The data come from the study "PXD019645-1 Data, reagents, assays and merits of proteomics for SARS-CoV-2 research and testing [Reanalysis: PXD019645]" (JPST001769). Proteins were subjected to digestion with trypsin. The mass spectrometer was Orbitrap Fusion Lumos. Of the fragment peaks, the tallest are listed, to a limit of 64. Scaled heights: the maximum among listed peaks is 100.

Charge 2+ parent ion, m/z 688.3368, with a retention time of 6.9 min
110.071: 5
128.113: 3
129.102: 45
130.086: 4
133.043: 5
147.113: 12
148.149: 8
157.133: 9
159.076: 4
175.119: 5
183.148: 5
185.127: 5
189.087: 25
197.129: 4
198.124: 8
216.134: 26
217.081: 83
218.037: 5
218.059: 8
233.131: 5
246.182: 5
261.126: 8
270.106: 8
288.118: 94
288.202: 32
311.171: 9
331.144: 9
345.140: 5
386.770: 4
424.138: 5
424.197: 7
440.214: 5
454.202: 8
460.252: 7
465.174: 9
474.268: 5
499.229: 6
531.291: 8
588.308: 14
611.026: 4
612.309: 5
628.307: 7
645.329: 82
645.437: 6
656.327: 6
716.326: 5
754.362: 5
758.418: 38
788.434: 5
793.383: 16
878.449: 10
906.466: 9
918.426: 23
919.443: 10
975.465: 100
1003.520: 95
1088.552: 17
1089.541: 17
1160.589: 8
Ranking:
1) SEALGC(+57.02)LGGGNNVK: firm
Chemical formula: C55H94N18O21S | Calculated mass: 1374.6562 Da | Share of listed intensity explained: 59% | Cleavages seen: 10 of 13 | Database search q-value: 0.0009 | Order not fixed by the main ion series: S1-E2, G5-C6
Peak annotations:
ion	m/z
y1 +K	147.113
y2 +V	246.182
y4 +NN	474.268
y5 +G	531.291
y6 +G	588.308
y7 +G	645.329
y8 +L	758.418
y10 +GC(+57.02)	975.465
y11 +L	1088.552
b2 +SE	217.081
b3 +A	288.118
y1-H2O	129.102
y1-NH3	130.086
y7-NH3	628.307
b3-H2O	270.106
b5-H2O	440.214
a2	189.087
internal-AL-CO	157.133
internal-AL	185.127
internal-GC(+57.02)	218.059
internal-LGC(+57.02)	331.144
imm(C(cam))	133.043